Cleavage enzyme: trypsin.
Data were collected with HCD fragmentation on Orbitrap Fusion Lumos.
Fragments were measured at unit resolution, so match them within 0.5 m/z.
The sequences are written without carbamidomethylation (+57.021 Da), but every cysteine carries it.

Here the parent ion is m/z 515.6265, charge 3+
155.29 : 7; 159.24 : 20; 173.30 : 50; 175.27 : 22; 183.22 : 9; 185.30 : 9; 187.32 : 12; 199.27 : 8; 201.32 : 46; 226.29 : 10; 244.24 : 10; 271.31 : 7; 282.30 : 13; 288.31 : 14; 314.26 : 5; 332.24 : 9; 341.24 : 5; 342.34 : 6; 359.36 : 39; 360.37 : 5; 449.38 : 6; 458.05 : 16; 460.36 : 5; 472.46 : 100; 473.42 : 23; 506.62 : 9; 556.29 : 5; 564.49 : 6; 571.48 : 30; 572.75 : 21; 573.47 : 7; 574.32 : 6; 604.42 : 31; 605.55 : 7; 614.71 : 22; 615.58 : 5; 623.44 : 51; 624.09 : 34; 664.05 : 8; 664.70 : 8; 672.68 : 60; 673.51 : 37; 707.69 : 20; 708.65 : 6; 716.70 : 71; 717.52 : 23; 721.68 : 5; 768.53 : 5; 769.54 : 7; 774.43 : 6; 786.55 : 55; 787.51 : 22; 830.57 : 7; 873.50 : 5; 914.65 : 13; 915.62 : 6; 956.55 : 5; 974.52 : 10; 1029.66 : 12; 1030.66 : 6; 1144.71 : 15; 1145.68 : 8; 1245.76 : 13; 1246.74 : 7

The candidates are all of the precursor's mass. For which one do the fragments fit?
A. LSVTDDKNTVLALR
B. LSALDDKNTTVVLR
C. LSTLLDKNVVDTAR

Best fit: A
Matched ions (b and y): 18 for A, 6 for B and 5 for C.

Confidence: secure
Identified fragments: [(472.46, "y4"), (716.70, "y13 2+"), (672.68, "y6"), (786.55, "y7"), (623.44, "y11 2+"), (173.30, "a2"), (201.32, "b2"), (359.36, "y3"), (571.48, "y5"), (473.42, "y4 iso1"), (787.51, "y7 iso1"), (175.27, "y1"), (572.75, "y10 2+"), (707.69, "y13-H2O 2+"), (458.05, "y8 2+"), (1144.71, "y10"), (288.31, "y2"), (1245.76, "y11"), (282.30, "b3-H2O"), (914.65, "y8"), (1029.66, "y9"), (974.52, "b9"), (183.22, "b2-H2O"), (506.62, "y9-H2O 2+"), (1145.68, "y10 iso1"), (664.05, "y12-H2O 2+"), (1246.74, "y11 iso1"), (271.31, "y2-NH3"), (769.54, "y7-NH3"), (1030.66, "y9 iso1"), (915.62, "y8 iso1"), (342.34, "y3-NH3"), (360.37, "y3 iso1"), (768.53, "y7-H2O"), (341.24, "y3-H2O"), (956.55, "b9-H2O"), (873.50, "b8")]